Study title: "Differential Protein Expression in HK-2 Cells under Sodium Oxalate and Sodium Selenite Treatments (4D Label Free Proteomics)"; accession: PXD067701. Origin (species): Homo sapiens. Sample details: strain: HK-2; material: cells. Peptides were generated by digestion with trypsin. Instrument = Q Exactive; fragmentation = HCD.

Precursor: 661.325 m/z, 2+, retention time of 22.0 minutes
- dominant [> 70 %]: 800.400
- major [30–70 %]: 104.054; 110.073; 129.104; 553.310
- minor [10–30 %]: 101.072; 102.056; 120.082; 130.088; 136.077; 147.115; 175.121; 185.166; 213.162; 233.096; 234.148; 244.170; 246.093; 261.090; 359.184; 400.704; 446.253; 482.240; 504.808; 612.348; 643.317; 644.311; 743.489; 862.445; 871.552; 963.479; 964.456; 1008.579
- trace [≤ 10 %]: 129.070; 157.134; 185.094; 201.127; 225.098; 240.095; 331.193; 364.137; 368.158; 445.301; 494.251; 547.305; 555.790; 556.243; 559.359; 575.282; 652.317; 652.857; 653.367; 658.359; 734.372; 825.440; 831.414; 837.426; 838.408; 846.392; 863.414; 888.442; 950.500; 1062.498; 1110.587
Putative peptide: GGMLYPQESPSR [leaning, 65%]; alternatively something unlisted [doubtful, 35%]
Assignments: 101.07 [imm Q], 102.06 [imm E], 104.05 [imm M], 136.08 [imm Y], 175.12 [y1], 246.09 [b3], 400.70 [y7 2+], 482.24 [y8 2+], 575.28 [y5], 652.32 [parent-H2O 2+], 800.40 [y7]